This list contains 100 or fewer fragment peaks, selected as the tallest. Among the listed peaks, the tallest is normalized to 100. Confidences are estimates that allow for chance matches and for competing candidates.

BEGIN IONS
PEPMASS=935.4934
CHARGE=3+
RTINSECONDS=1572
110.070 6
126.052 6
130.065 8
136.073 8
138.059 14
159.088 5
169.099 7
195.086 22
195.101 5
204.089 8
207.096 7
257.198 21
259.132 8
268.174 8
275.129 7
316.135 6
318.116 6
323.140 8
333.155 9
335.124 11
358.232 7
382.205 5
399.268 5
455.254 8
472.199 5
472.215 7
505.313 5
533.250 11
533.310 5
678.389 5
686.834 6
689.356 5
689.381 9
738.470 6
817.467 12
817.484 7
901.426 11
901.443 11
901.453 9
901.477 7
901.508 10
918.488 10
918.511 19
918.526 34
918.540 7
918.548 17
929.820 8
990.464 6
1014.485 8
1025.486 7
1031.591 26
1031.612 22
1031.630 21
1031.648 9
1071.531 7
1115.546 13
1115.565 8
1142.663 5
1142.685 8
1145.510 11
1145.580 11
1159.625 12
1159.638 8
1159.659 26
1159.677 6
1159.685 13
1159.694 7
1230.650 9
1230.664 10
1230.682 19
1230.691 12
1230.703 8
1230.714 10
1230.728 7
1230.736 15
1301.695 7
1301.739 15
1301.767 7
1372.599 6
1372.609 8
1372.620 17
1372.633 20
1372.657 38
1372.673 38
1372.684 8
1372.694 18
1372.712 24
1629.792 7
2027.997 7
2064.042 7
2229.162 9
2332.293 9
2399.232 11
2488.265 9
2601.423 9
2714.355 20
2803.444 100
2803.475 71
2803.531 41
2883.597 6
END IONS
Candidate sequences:
1. LNEDLRSWTAADMAAQITKRKWEA	99%
Modifications: none
Calculated monoisotopic mass: 2803.4075 Da
Backbone bonds with an ion: 12 of 23
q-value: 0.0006
Residues the ladder does not order: L1-D4, L5-R6, S7-W8, A10-D12, R20-A24
Ions assigned: 472.199 b4, 686.834 b12^2+, 689.381 y5, 817.467 y6, 901.477 y7-17, 918.511 y7, 929.820 prec-17^3+, 1014.485 b8, 1031.591 y8, 1115.546 b9, 1142.663 y9-17, 1159.659 y9, 1230.691 y10, 1301.739 y11, 1372.657 b12, 2064.042 y18

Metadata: The sample comes from Homo sapiens. The workflow contained no protease digestion step. Acquisition instrument: TripleTOF 5600.